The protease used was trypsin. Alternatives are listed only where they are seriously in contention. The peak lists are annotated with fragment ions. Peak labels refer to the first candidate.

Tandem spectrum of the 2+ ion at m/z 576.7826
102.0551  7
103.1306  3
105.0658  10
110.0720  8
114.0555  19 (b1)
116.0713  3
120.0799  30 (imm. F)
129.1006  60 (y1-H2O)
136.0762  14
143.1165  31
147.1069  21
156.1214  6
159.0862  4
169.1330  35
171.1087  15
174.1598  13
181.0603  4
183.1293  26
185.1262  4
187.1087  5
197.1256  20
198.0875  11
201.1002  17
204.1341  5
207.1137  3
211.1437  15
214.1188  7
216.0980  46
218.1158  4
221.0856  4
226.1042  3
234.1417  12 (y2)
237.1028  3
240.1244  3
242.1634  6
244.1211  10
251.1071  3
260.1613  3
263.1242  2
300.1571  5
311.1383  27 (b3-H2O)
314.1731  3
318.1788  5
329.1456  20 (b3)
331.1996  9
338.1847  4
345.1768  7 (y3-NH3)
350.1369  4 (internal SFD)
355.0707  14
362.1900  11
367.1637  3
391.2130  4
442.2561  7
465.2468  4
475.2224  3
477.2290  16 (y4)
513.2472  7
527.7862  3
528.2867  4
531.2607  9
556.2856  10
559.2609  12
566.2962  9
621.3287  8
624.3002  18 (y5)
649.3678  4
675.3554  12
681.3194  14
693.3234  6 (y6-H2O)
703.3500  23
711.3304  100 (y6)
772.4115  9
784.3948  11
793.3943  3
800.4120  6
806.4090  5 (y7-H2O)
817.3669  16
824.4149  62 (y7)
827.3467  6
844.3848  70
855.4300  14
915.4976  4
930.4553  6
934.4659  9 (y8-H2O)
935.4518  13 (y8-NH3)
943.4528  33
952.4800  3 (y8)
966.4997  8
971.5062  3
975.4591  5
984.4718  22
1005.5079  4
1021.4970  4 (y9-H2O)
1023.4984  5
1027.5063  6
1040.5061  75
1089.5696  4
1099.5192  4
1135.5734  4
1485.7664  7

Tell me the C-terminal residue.
The residue is lysine (K).

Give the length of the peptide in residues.
It has 10 residues.

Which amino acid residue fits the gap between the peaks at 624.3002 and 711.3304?
The observed gap, 87.0302, agrees with the residue mass of serine (S), 87.0320.

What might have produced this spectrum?
[+42.0106]-ASQISFDQSK
ID confidence: 0.99

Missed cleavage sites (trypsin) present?
It has none.